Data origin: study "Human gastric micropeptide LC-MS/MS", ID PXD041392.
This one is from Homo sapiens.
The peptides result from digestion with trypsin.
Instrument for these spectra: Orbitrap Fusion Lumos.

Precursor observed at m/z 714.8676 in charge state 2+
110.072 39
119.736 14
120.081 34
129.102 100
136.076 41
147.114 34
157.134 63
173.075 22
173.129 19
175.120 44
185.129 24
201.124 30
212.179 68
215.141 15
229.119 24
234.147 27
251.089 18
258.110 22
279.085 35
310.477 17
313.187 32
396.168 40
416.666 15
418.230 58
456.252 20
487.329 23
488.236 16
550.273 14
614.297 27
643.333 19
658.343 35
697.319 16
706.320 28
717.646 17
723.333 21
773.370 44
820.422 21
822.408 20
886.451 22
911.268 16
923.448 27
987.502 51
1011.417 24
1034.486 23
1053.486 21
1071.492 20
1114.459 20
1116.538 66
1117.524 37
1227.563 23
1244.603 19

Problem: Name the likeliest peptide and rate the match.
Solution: ALQETIDAFHQR (0.99)

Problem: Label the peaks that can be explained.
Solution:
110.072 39 immonium H
119.736 14 unknown
120.081 34 immonium F
129.102 100 unknown
136.076 41 unknown
147.114 34 unknown
157.134 63 a2
173.075 22 unknown
173.129 19 unknown
175.120 44 y1
185.129 24 b2
201.124 30 unknown
212.179 68 unknown
215.141 15 unknown
229.119 24 unknown
234.147 27 unknown
251.089 18 unknown
258.110 22 unknown
279.085 35 unknown
310.477 17 unknown
313.187 32 b3
396.168 40 unknown
416.666 15 unknown
418.230 58 unknown
456.252 20 unknown
487.329 23 unknown
488.236 16 unknown
550.273 14 y9-NH3²⁺
614.297 27 y10-NH3²⁺
643.333 19 unknown
658.343 35 y5
697.319 16 unknown
706.320 28 unknown
717.646 17 unknown
723.333 21 unknown
773.370 44 y6
820.422 21 unknown
822.408 20 unknown
886.451 22 y7
911.268 16 unknown
923.448 27 unknown
987.502 51 y8
1011.417 24 unknown
1034.486 23 unknown
1053.486 21 unknown
1071.492 20 unknown
1114.459 20 unknown
1116.538 66 y9
1117.524 37 unknown
1227.563 23 y10-NH3
1244.603 19 y10